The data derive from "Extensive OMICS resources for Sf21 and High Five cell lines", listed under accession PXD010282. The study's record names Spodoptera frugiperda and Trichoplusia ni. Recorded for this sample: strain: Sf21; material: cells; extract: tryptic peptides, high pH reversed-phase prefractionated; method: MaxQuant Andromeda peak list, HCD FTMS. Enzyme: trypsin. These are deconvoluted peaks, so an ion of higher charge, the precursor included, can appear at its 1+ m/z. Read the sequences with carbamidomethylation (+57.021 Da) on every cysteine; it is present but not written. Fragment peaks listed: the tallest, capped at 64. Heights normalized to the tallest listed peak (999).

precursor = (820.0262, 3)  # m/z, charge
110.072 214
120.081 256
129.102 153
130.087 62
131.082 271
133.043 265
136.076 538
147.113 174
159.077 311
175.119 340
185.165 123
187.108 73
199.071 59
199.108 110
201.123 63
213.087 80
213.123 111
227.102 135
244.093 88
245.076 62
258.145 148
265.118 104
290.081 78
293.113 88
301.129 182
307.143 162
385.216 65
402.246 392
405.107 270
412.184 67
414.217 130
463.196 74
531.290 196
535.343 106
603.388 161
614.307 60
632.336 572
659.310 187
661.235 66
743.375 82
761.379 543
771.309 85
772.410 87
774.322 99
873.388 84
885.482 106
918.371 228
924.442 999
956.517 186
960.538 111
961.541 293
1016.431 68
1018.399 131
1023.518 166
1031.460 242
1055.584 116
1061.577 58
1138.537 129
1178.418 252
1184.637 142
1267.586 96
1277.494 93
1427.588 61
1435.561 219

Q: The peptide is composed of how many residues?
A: Number of residues: 21.

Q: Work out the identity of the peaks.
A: 175.119 is y1 +R, 402.246 is y4 +GGL, 531.290 is y5 +E, 632.336 is y6 +T, 761.379 is y7 +E, 924.442 is y8 +Y, 1023.518 is y9 +V, 1138.537 is y10 +D, 1267.586 is y11 +E, 159.077 is b2 +SA, 258.145 is b3 +V, 771.309 is b7, 918.371 is b8 +F, 1031.460 is b9 +L, 1435.561 is b12 +CED, 385.216 is y4-NH3, 743.375 is y7-H2O, 131.082 is a2, 244.093 is EGG internal, 245.076 is ED internal, 265.118 is YE-CO internal, 290.081 is CE internal, 293.113 is YE internal, 405.107 is CED internal, 110.072 is H immonium, 120.081 is F immonium, 133.043 is C(cam) immonium, 136.076 is Y immonium

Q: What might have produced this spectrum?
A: SAVCSEHFLCEDVYETEGGLR
Confidence: confident, 99%
Other contenders: -